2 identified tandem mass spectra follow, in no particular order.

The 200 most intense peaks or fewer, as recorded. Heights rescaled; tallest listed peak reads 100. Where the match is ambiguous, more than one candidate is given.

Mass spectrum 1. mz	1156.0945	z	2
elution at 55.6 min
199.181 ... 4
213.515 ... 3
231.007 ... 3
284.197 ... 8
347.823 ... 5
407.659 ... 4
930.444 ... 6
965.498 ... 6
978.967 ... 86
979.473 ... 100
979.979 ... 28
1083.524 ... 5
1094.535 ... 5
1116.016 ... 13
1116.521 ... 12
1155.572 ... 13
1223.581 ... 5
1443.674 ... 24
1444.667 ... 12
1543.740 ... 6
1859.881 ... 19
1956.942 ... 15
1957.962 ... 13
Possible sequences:
#1 LIGAPPGYVGYEEGGYLTEAVR, 0.90
Chemical formula: C106H159N25O33
Error: +9.2 ppm
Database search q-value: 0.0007
Peak labels: 965.498 -> y9, 1094.535 -> y10, 1223.581 -> y11, 1443.674 -> y13, 1859.881 -> y17, 930.444 -> y17++, 1956.942 -> y18, 978.967 -> y18++, 284.197 -> b3, 199.181 -> a2, 979.473 -> y18++ 13C, 979.979 -> y18++ 13C2, 1444.667 -> y13 13C

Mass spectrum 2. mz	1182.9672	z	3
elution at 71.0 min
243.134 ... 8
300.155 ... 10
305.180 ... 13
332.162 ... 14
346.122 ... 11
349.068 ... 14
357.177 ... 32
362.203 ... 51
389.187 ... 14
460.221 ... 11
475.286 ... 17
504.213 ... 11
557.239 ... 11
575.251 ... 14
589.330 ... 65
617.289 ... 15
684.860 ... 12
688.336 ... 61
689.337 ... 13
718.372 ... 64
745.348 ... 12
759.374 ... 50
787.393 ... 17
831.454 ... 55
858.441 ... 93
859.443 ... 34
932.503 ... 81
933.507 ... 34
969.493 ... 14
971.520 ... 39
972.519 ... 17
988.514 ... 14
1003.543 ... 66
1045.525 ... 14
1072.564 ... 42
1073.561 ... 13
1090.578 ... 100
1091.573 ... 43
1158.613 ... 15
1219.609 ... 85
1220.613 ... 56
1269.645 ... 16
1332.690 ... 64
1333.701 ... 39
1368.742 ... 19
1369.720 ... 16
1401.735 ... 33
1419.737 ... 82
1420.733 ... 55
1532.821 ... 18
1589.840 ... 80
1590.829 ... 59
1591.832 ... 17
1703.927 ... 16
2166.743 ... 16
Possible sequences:
#1 AM[Oxidation]LQDIAVLTGGTVISEEIGLSLESATLENLGSAK, 0.99
Chemical formula: C152H260N38O56S
Error: +11.6 ppm
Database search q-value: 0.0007
Peak labels: 305.180 -> y3, 362.203 -> y4, 475.286 -> y5, 589.330 -> y6, 718.372 -> y7, 831.454 -> y8, 932.503 -> y9, 1003.543 -> y10, 1090.578 -> y11, 1219.609 -> y12, 1332.690 -> y13, 1419.737 -> y14, 1532.821 -> y15, 1589.840 -> y16, 332.162 -> b3, 460.221 -> b4, 575.251 -> b5, 688.336 -> b6, 759.374 -> b7, 858.441 -> b8, 971.520 -> b9, 1072.564 -> b10, 1401.735 -> y14-H2O, 557.239 -> b5-H2O, 1269.645 -> b13-H2O, 1368.742 -> b14-H2O, 1369.720 -> b14-NH3, 243.134 -> int EI, 300.155 -> int DIA, 346.122 -> int SEE, 357.177 -> int LQD, 389.187 -> int M[Oxidation]LQ, 504.213 -> int M[Oxidation]LQD, 689.337 -> b6 13C, 859.443 -> b8 13C, 933.507 -> y9 13C, 972.519 -> b9 13C, 1073.561 -> b10 13C, 1091.573 -> y11 13C, 1220.613 -> y12 13C, 1333.701 -> y13 13C, 1420.733 -> y14 13C

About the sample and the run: Proteins were cut into peptides with trypsin. Instrument: Q Exactive.